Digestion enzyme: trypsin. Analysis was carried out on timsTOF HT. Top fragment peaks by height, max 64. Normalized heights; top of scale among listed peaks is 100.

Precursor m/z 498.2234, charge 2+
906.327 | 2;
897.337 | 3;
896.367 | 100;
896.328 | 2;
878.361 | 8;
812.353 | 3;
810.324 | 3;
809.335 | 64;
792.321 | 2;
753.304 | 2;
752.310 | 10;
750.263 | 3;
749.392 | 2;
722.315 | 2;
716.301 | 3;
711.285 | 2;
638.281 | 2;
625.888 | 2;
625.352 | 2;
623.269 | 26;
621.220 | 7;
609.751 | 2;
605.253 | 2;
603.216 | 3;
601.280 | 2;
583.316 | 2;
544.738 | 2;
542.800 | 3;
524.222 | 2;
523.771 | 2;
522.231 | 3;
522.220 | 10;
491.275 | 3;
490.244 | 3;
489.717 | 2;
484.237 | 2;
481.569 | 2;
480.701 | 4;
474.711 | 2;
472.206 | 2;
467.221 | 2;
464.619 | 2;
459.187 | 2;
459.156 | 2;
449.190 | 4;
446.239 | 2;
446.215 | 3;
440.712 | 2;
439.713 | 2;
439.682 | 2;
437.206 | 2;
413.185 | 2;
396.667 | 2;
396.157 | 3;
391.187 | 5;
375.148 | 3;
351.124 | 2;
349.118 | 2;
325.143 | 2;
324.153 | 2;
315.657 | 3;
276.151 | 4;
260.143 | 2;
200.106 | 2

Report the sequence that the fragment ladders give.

Neutral mass 994.432 Da (precursor m/z 498.2234, 2+).

The y ladder begins at 19.018 (water plus a proton) and is read from the C-terminus:
y2 276.151: +257.133 = possibly A + W, or E + K, or R + T (order not shown)
y3 391.187: +115.036 = D
y4 522.220: +131.033 = M
y5 623.269: +101.049 = T
y6 752.310: +129.041 = E
y7 809.335: +57.025 = G
y8 896.367: +87.032 = S
From the last y ion to the intact peptide (MH+): 99.07 = V

Reading, N- to C-terminus: VSGETMD[gap 257.133] (unresolved stretches are given as masses).

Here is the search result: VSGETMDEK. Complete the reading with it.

Gap 257.133 -> EK (257.138)
Peptide mass: 994.428 Da (calculated).

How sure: high
Ions assigned:
y2: 276.151
int. SGET: 375.148
y3: 391.187
y8-H2O 2+: 439.682
prec-NH3 2+: 489.717
y4: 522.220
b6: 605.253
y5: 623.269
y6: 752.310
y7-NH3: 792.321
y7: 809.335
y8-H2O: 878.361
y8: 896.367